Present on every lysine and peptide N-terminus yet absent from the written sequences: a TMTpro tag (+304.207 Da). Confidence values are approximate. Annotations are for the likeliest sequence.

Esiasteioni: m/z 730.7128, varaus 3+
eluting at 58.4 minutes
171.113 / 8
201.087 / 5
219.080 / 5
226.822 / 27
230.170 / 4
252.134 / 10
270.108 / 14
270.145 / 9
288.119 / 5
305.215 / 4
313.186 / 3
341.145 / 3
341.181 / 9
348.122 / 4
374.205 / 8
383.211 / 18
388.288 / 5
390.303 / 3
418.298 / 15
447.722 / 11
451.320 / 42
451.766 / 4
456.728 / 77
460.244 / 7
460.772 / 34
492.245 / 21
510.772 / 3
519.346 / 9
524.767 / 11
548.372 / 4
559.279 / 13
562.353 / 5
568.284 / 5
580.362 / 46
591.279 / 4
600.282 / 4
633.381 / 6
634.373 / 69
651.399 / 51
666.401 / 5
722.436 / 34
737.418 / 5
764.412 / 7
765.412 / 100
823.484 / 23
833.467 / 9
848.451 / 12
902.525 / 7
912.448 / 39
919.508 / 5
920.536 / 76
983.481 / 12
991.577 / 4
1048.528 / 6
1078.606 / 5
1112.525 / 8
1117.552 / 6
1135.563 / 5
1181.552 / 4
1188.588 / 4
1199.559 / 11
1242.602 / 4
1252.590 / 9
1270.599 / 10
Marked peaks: 451.320 [y1], 580.362 [y2], 651.399 [y3], 722.436 [y4], 823.484 [y5], 920.536 [y6], 460.772 [y6^2], 991.577 [y7], 1078.606 [y8], 418.298 [b1], 519.346 [b2], 634.373 [b3], 765.412 [b4], 912.448 [b5], 983.481 [b6], 1112.525 [b7], 1199.559 [b8], 1270.599 [b9], 562.353 [y2-H2O], 902.525 [y6-H2O], 451.766 [y6-H2O^2], 848.451 [b5-CH4SO], 1048.528 [b7-CH4SO], 1135.563 [b8-CH4SO], 1181.552 [b8-H2O], 1252.590 [b9-H2O], 390.303 [a1], 737.418 [a4], 1242.602 [a9], 201.087 [int. AE], 219.080 [int. M(ox)A], 252.134 [int. APT-H2O], 270.108 [int. AES-H2O], 270.145 [int. APT], 288.119 [int. AES], 341.181 [int. APTA], 348.122 [int. TDM], 305.215 [intact tag]
Peptide call: ITDMM(ox)AESAPTAAEK (99%)
Mods: oxidation on M5 | Chemical formula: C80[13C]14H158N18[15N]4O32S2 | Mass error: -1.8 ppm | Explained intensity: 72% | Cleavages seen: 14 of 14 | From protein: Flagellar motor switch protein FliG C-terminal domain-containing protein (B9G79_14110, A0A1Z3NB04) | Measured neutral mass: 2189.117 Da | Residues whose order the peaks leave open: none

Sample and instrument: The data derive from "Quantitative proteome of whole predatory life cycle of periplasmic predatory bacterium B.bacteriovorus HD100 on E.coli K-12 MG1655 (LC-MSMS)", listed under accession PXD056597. organism=Bdellovibrio bacteriovorus HD100. Recorded for this sample: strain: HD100 and K-12 MG1655; material: cell pellet; genotype: wild type; medium: Ca/HEPES buffer. Proteins were proteolysed with trypsin. Data acquired on Orbitrap Fusion Lumos.